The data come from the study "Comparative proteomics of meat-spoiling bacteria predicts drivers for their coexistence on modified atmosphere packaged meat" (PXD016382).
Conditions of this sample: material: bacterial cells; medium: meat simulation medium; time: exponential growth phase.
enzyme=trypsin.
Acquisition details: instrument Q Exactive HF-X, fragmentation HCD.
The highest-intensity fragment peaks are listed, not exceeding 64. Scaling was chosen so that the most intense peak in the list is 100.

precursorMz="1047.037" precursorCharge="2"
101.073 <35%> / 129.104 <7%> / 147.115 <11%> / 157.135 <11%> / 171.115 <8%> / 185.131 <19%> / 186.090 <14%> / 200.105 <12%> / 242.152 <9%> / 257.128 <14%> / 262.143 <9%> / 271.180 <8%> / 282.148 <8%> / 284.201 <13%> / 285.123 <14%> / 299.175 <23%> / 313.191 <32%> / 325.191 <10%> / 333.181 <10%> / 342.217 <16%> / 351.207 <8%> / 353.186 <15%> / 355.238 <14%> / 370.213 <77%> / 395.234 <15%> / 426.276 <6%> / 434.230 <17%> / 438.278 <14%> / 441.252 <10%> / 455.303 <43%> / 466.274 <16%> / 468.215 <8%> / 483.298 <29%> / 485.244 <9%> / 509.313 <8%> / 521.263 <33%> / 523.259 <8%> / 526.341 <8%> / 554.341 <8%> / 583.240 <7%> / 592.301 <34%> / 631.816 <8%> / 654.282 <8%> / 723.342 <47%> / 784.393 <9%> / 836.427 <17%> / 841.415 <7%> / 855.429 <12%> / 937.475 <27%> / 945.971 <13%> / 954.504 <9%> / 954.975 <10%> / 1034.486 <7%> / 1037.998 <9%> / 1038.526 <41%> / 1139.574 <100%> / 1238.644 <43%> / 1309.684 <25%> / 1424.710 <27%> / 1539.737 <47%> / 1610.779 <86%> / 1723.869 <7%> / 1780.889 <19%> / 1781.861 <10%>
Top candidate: LAQGIADDAVTTTIMASTADK - high
Chemical formula: C87H149N23O34S; Explained intensity: 83%; Bonds covered: 19 of 20; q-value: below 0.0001; Organism: Leuconostoc gelidum; Measured neutral mass: 2092.059 Da
Peak assignments:
101.073 <35%> <imm Q> / 129.104 <7%> <y1-H2O> / 147.115 <11%> <y1> / 157.135 <11%> <a2> / 171.115 <8%> <internal-GI> / 185.131 <19%> <b2> / 186.090 <14%> <internal-QG> / 200.105 <12%> <internal-AQ> / 242.152 <9%> <internal-GIA> / 257.128 <14%> <internal-AQG> / 262.143 <9%> <y2> / 271.180 <8%> <?> / 282.148 <8%> <?> / 284.201 <13%> <?> / 285.123 <14%> <?> / 299.175 <23%> <internal-QGI> / 313.191 <32%> <b3> / 325.191 <10%> <?> / 333.181 <10%> <y3> / 342.217 <16%> <a4> / 351.207 <8%> <?> / 353.186 <15%> <b4-NH3> / 355.238 <14%> <?> / 370.213 <77%> <b4> / 395.234 <15%> <?> / 426.276 <6%> <?> / 434.230 <17%> <y4> / 438.278 <14%> <?> / 441.252 <10%> <?> / 455.303 <43%> <a5> / 466.274 <16%> <b5-NH3> / 468.215 <8%> <?> / 483.298 <29%> <b5> / 485.244 <9%> <?> / 509.313 <8%> <?> / 521.263 <33%> <y5> / 523.259 <8%> <?> / 526.341 <8%> <a6> / 554.341 <8%> <b6> / 583.240 <7%> <?> / 592.301 <34%> <y6> / 631.816 <8%> <?> / 654.282 <8%> <?> / 723.342 <47%> <y7> / 784.393 <9%> <b8> / 836.427 <17%> <y8> / 841.415 <7%> <?> / 855.429 <12%> <b9> / 937.475 <27%> <y9> / 945.971 <13%> <y19-H2O++> / 954.504 <9%> <b10> / 954.975 <10%> <y19++> / 1034.486 <7%> <?> / 1037.998 <9%> <?> / 1038.526 <41%> <y10> / 1139.574 <100%> <y11> / 1238.644 <43%> <y12> / 1309.684 <25%> <y13> / 1424.710 <27%> <y14> / 1539.737 <47%> <y15> / 1610.779 <86%> <y16> / 1723.869 <7%> <y17> / 1780.889 <19%> <y18> / 1781.861 <10%> <?>